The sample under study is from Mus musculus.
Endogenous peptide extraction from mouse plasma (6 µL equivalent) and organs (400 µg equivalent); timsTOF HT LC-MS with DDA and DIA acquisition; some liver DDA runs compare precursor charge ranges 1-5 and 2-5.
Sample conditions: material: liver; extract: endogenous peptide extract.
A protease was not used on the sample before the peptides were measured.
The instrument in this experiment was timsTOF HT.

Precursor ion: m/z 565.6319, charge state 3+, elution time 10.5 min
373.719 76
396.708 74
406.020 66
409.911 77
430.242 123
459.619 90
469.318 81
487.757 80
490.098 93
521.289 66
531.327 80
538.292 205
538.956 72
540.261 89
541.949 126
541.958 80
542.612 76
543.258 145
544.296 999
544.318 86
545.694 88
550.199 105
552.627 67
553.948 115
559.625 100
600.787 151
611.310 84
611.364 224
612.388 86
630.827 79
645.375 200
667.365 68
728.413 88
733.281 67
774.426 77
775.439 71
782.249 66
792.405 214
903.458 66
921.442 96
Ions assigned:
544.296 → precursor-CH4SO+++
611.364 → b6
792.405 → y7
645.375 → y6
430.242 → y4
559.625 → precursor-H2O+++
921.442 → y8
774.426 → b7
396.708 → y7++
903.458 → b8
Proposed peptide: GGRLINYEM(ox)SKRPSA, probability 90%
Modifications: oxidation on M9 | Intensity explained: 44% | Bonds covered: 5 of 14 | Measured neutral mass: 1693.874 Da